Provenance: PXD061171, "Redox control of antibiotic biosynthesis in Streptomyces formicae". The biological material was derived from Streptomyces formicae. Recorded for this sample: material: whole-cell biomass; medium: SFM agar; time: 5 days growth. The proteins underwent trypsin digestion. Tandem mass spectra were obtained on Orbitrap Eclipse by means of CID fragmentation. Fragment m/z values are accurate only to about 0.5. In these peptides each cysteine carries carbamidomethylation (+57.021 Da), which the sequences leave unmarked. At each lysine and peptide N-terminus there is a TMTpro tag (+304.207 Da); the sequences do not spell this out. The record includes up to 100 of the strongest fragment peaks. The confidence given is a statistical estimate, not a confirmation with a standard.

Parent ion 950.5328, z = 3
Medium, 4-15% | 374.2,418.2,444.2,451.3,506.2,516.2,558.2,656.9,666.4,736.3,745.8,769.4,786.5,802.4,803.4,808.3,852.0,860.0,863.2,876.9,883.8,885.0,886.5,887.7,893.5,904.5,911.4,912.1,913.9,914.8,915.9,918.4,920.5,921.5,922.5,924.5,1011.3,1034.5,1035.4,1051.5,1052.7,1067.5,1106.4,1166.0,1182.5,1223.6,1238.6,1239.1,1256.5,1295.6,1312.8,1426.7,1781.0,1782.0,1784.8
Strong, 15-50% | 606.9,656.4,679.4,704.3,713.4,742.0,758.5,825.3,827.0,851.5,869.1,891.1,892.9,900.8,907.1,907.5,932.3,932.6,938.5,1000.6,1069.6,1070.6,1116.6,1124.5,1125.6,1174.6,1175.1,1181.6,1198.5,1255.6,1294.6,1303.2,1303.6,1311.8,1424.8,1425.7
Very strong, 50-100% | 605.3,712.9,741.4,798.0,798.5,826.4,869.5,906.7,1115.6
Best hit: LVQIELDPVIGLGEPDQQVQELL
Estimated confidence: 0.99
PTMs: only the fixed ones
Explained intensity: 42%
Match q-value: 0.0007
Protein: HipA-like kinase domain-containing protein (KY5_1082c, A0A291Q2W2)
Measured neutral mass: 2848.577 Da
Termini: one end was not made by the enzyme
Order taken from the database: V2-I4, P8-V9, P15-V19
Identified fragments:
mz,ion
374.2,y(3)
418.2,b(1)
444.2,b(5)++
558.2,b(7)++
741.4,b(11)++
758.5,b(4)
798.0,b(12)++
826.4,b(13)++
869.5,b(5)-H2O
891.1,b(14)++
1000.6,b(6)
1051.5,y(9)-H2O
1052.7,y(9)-H2O isotope
1069.6,y(9)
1070.6,y(9) isotope
1115.6,b(7)
1116.6,b(7) isotope
1174.6,b(19)++
1181.6,y(10)-NH3
1182.5,y(10)-NH3 isotope
1198.5,y(10)
1239.1,b(20)++
1255.6,y(11)
1256.5,y(11) isotope
1303.2,b(21)++
1311.8,b(9)
1312.8,b(9) isotope
1424.8,b(10)
1425.7,y(13)
1426.7,y(13) isotope
1781.0,b(14)
1782.0,b(14) isotope